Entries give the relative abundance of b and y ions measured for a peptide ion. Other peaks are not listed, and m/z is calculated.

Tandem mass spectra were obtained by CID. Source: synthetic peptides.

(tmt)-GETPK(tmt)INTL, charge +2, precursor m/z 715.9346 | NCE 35
(599.863 m/z, 1000) <b7^2>
(650.387 m/z, 660) <b8^2>
(914.587 m/z, 540) <y6>
(542.842 m/z, 380) <b6^2>
(1015.635 m/z, 360) <y7>
(416.234 m/z, 300) <b2>
(486.300 m/z, 300) <b5^2>
(517.282 m/z, 270) <b3>
(971.593 m/z, 70) <b5>
(287.192 m/z, 60) <b1>
(817.534 m/z, 40) <y5>
(614.335 m/z, 30) <b4>
(1084.677 m/z, 30) <b6>
(1144.677 m/z, 30) <y8>

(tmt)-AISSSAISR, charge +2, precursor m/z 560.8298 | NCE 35
(746.425 m/z, 1000) <b6>
(859.509 m/z, 830) <b7>
(707.368 m/z, 810) <y7>
(820.452 m/z, 780) <y8>
(301.207 m/z, 630) <b1>
(946.541 m/z, 520) <b8>
(414.291 m/z, 430) <b2>
(175.119 m/z, 260) <y1>
(675.387 m/z, 230) <b5>
(501.323 m/z, 210) <b3>
(620.336 m/z, 200) <y6>
(533.304 m/z, 180) <y5>
(446.272 m/z, 120) <y4>
(588.355 m/z, 110) <b4>
(262.151 m/z, 50) <y2>
(375.235 m/z, 50) <y3>

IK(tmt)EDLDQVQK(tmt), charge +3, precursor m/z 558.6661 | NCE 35
(504.334 m/z, 1000) <y2>
(536.298 m/z, 810) <b7^2>
(585.832 m/z, 550) <b8^2>
(537.803 m/z, 440) <y7^2>
(376.276 m/z, 320) <y1>
(603.403 m/z, 220) <y3>
(649.861 m/z, 210) <b9^2>
(472.269 m/z, 160) <b6^2>
(715.419 m/z, 80) <b4>
(414.755 m/z, 70) <b5^2>
(602.325 m/z, 70) <y8^2>
(828.503 m/z, 70) <b5>
(366.234 m/z, 60) <y4^2>
(471.349 m/z, 60) <b2>
(600.392 m/z, 60) <b3>
(943.530 m/z, 60) <b6>
(302.205 m/z, 50) <y3^2>
(480.290 m/z, 50) <y6^2>
(252.671 m/z, 40) <y2^2>
(423.748 m/z, 40) <y5^2>
(731.461 m/z, 40) <y4>
(358.213 m/z, 20) <b4^2>
(846.488 m/z, 20) <y5>
(959.572 m/z, 20) <y6>
(1071.588 m/z, 20) <b7>
(1170.657 m/z, 20) <b8>

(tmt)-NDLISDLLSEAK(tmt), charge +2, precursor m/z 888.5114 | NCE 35
(459.240 m/z, 1000) <b2>
(1091.615 m/z, 790) <y8>
(572.324 m/z, 670) <b3>
(685.408 m/z, 630) <b4>
(663.387 m/z, 580) <y4>
(1317.783 m/z, 570) <y10>
(447.313 m/z, 430) <y2>
(776.472 m/z, 350) <y5>
(1113.635 m/z, 350) <b8>
(376.276 m/z, 340) <y1>
(1204.699 m/z, 330) <y9>
(1000.551 m/z, 320) <b7>
(1004.583 m/z, 210) <y7>
(1329.710 m/z, 210) <b10>
(772.440 m/z, 200) <b5>
(576.355 m/z, 190) <y3>
(1400.747 m/z, 190) <b11>
(344.213 m/z, 150) <b1>
(1432.810 m/z, 120) <y11>
(1200.667 m/z, 100) <b9>
(659.395 m/z, 30) <y10^2>
(716.908 m/z, 30) <y11^2>
(546.311 m/z, 20) <y8^2>
(602.853 m/z, 20) <y9^2>
(889.556 m/z, 20) <y6>

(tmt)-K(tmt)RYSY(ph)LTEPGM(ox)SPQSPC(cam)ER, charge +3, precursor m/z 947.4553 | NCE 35
(790.418 m/z, 1000) <b8^2>
(1261.530 m/z, 450) <y11>
(873.388 m/z, 340) <y7>
(867.455 m/z, 270) <b10^2>
(561.245 m/z, 170) <y4>
(631.269 m/z, 170) <y11^2>
(960.420 m/z, 150) <y8>
(906.593 m/z, 120) <b3>
(1333.623 m/z, 120) <b18^2>
(648.277 m/z, 110) <y5>
(1097.044 m/z, 100) <b14^2>
(1579.829 m/z, 100) <b8>
(618.831 m/z, 90) <b5^2>
(776.336 m/z, 90) <y6>
(675.373 m/z, 80) <b6^2>
(725.897 m/z, 70) <b7^2>
(838.944 m/z, 70) <b9^2>
(924.371 m/z, 50) <y15^2>
(587.428 m/z, 40) <b1>
(984.489 m/z, 40) <b12^2>
(743.529 m/z, 30) <b2>
(1033.015 m/z, 30) <b13^2>
(1164.477 m/z, 30) <y10>
(1189.087 m/z, 30) <b16^2>
(1349.738 m/z, 30) <b6>
(453.800 m/z, 20) <b3^2>
(1107.456 m/z, 20) <y9>
(1127.469 m/z, 20) <y18^2>
(1140.560 m/z, 20) <b15^2>
(1269.102 m/z, 20) <b17^2>
(1390.573 m/z, 20) <y12>
(1450.786 m/z, 20) <b7>
(1491.620 m/z, 20) <y13>
(1604.704 m/z, 20) <y14>
(388.671 m/z, 10) <y6^2>
(464.192 m/z, 10) <y3>
(480.714 m/z, 10) <y8^2>
(497.316 m/z, 10) <b4^2>
(582.742 m/z, 10) <y10^2>
(1049.418 m/z, 10) <y17^2>

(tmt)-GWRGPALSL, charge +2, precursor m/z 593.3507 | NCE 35
(527.803 m/z, 1000) <b8^2>
(484.287 m/z, 740) <b7^2>
(427.745 m/z, 280) <b6^2>
(629.372 m/z, 250) <b3>
(967.568 m/z, 180) <b7>
(219.134 m/z, 150) <y2>
(473.271 m/z, 100) <b2>
(557.329 m/z, 100) <y6>
(854.483 m/z, 100) <b6>
(343.700 m/z, 80) <b4^2>
(713.430 m/z, 80) <y7>
(899.510 m/z, 80) <y8>
(500.308 m/z, 70) <y5>
(686.394 m/z, 60) <b4>
(287.192 m/z, 50) <b1>
(332.218 m/z, 30) <y3>
(392.227 m/z, 30) <b5^2>
(357.219 m/z, 20) <y7^2>
(1054.599 m/z, 20) <b8>
(783.446 m/z, 10) <b5>

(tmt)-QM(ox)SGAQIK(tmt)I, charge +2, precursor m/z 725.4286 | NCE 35
(659.881 m/z, 1000) <b8^2>
(489.360 m/z, 360) <y2>
(358.229 m/z, 300) <b1>
(945.593 m/z, 220) <y7>
(858.561 m/z, 190) <y6>
(602.444 m/z, 180) <y3>
(961.497 m/z, 180) <b7>
(848.413 m/z, 150) <b6>
(1092.628 m/z, 110) <y8>
(505.264 m/z, 90) <b2>
(730.502 m/z, 80) <y4>
(592.296 m/z, 60) <b3>
(801.540 m/z, 60) <y5>
(649.318 m/z, 50) <b4>

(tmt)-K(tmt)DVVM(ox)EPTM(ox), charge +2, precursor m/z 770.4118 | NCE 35
(687.889 m/z, 1000) <b8^2>
(1176.670 m/z, 650) <b6>
(588.839 m/z, 633) <b6^2>
(364.154 m/z, 467) <y3>
(702.455 m/z, 467) <b2>
(900.592 m/z, 450) <b4>
(637.365 m/z, 283) <b7^2>
(1047.627 m/z, 250) <b5>
(587.428 m/z, 183) <b1>
(524.317 m/z, 167) <b5^2>
(640.232 m/z, 133) <y5>
(801.523 m/z, 133) <b3>
(450.800 m/z, 83) <b4^2>
(838.369 m/z, 83) <y7>
(267.101 m/z, 67) <y2>
(493.196 m/z, 67) <y4>
(1374.770 m/z, 67) <b8>
(953.395 m/z, 17) <y8>

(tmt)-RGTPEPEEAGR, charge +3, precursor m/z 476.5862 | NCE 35
(386.271 m/z, 1000) <b1>
(658.315 m/z, 646) <y6>
(563.291 m/z, 463) <b8^2>
(329.661 m/z, 268) <y6^2>
(303.178 m/z, 256) <y3>
(498.769 m/z, 232) <b7^2>
(432.220 m/z, 195) <y4>
(627.320 m/z, 159) <b10^2>
(598.809 m/z, 98) <b9^2>
(434.248 m/z, 85) <b6^2>
(561.263 m/z, 85) <y5>
(770.436 m/z, 73) <b5>
(175.119 m/z, 49) <y1>
(272.674 m/z, 49) <b3^2>
(321.200 m/z, 49) <b4^2>
(884.411 m/z, 37) <y8>
(222.150 m/z, 24) <b2^2>
(443.293 m/z, 24) <b2>
(544.340 m/z, 24) <b3>
(193.639 m/z, 12) <b1^2>
(442.709 m/z, 12) <y8^2>
(641.393 m/z, 12) <b4>
(787.358 m/z, 12) <y7>

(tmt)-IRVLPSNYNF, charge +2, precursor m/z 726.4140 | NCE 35
(644.267 m/z, 1000) <y5>
(586.853 m/z, 220) <b8^2>
(711.508 m/z, 220) <b4>
(505.321 m/z, 150) <b7^2>
(1009.636 m/z, 100) <b7>
(1172.699 m/z, 90) <b8>
(741.320 m/z, 80) <y6>
(499.355 m/z, 30) <b2>
(598.424 m/z, 30) <b3>
(895.593 m/z, 30) <b6>
(280.129 m/z, 20) <y2>
(854.404 m/z, 20) <y7>
(1109.574 m/z, 20) <y9>
(404.784 m/z, 10) <b5^2>
(448.300 m/z, 10) <b6^2>
(1286.742 m/z, 10) <b9>

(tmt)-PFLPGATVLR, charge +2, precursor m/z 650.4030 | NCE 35
(713.430 m/z, 1000) <y7>
(587.375 m/z, 860) <b3>
(474.291 m/z, 390) <b2>
(826.515 m/z, 230) <y8>
(1125.687 m/z, 220) <b9>
(1012.603 m/z, 200) <b8>
(559.356 m/z, 190) <y5>
(913.534 m/z, 140) <b7>
(973.583 m/z, 120) <y9>
(812.487 m/z, 100) <b6>
(308.692 m/z, 70) <y6^2>
(288.203 m/z, 60) <y2>
(741.450 m/z, 60) <b5>
(616.378 m/z, 50) <y6>
(488.319 m/z, 30) <y4>
(684.428 m/z, 20) <b4>
(327.223 m/z, 10) <b1>
(387.271 m/z, 10) <y3>

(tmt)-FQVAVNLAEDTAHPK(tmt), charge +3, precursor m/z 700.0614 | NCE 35
(473.328 m/z, 1000) <y2>
(813.428 m/z, 330) <b13^2>
(610.387 m/z, 190) <y3>
(376.276 m/z, 140) <y1>
(675.403 m/z, 130) <b4>
(774.471 m/z, 130) <b5>
(888.514 m/z, 120) <b6>
(1488.790 m/z, 120) <b12>
(681.424 m/z, 110) <y4>
(1001.598 m/z, 90) <b7>
(305.697 m/z, 80) <y3^2>
(604.366 m/z, 80) <b3>
(1072.635 m/z, 80) <b8>
(391.740 m/z, 50) <y5^2>
(505.297 m/z, 50) <b2>
(782.472 m/z, 50) <y5>
(1201.678 m/z, 50) <b9>
(1316.705 m/z, 50) <b10>
(377.239 m/z, 40) <b1>
(449.253 m/z, 40) <y6^2>
(549.293 m/z, 40) <y8^2>
(861.473 m/z, 40) <y14^2>
(897.499 m/z, 40) <y6>
(1026.542 m/z, 40) <y7>
(605.835 m/z, 30) <y9^2>
(662.857 m/z, 30) <y10^2>
(747.909 m/z, 30) <y12^2>
(1097.579 m/z, 30) <y8>
(513.775 m/z, 20) <y7^2>
(797.444 m/z, 20) <y13^2>
(1417.752 m/z, 20) <b11>
(341.216 m/z, 10) <y4^2>

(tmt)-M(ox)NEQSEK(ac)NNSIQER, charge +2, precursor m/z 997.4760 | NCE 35
(1030.528 m/z, 1000) <y8>
(964.424 m/z, 690) <b6>
(1246.602 m/z, 590) <y10>
(1374.661 m/z, 590) <y11>
(860.422 m/z, 500) <y7>
(1617.746 m/z, 340) <y13>
(632.336 m/z, 330) <y5>
(746.379 m/z, 330) <y6>
(1159.570 m/z, 300) <y9>
(620.291 m/z, 290) <b3>
(1248.573 m/z, 290) <b8>
(748.350 m/z, 260) <b4>
(1134.530 m/z, 260) <b7>
(1819.833 m/z, 260) <b13>
(1562.732 m/z, 210) <b11>
(432.220 m/z, 190) <y3>
(545.304 m/z, 160) <y4>
(1362.616 m/z, 150) <b9>
(1503.703 m/z, 140) <y12>
(835.382 m/z, 120) <b5>
(377.206 m/z, 80) <b1>
(1449.648 m/z, 80) <b10>
(491.249 m/z, 70) <b2>
(1690.790 m/z, 60) <b12>
(304.162 m/z, 40) <y2>
(725.328 m/z, 40) <b10^2>
(910.420 m/z, 30) <b13^2>
(681.812 m/z, 20) <b9^2>